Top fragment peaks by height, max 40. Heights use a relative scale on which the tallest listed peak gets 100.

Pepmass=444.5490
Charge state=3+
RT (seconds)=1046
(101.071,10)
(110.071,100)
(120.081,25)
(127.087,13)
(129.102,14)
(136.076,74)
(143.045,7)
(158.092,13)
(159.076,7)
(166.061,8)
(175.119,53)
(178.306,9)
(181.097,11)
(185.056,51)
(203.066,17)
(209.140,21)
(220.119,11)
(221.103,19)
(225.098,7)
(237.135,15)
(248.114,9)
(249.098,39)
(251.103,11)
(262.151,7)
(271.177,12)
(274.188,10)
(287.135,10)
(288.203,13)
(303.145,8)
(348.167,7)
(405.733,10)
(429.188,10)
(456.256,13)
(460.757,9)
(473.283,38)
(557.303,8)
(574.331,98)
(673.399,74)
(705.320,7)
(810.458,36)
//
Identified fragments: y1 at 175.119; y2 at 288.203; y4 at 473.283; y5 at 574.331; y6 at 673.399; y7 at 810.458; y7(2+) at 405.733; y1-NH3 at 158.092; y2-NH3 at 271.177; y4-NH3 at 456.256; y5-NH3 at 557.303; y8-H2O(2+) at 460.757; a2 at 203.066; TG internal at 159.076; HV-CO internal at 209.140; HV internal at 237.135; TGQ internal at 287.135; YQH internal at 429.188; imm. Q at 101.071; imm. H at 110.071; imm. Y at 136.076
Hits:
- DDYQHVTGQLR 0.99
Modified residues: none
Chemical formula: C56H86N18O20
Calculated mass: 1330.6266 Da
Backbone bonds with an ion: 6 of 10
Termini: one end was not made by the enzyme

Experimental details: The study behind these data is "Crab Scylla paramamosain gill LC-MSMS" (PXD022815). Origin (species): Scylla paramamosain. Enzymatic digestion was performed using trypsin. Instrument = Orbitrap Fusion Lumos; fragmentation = HCD.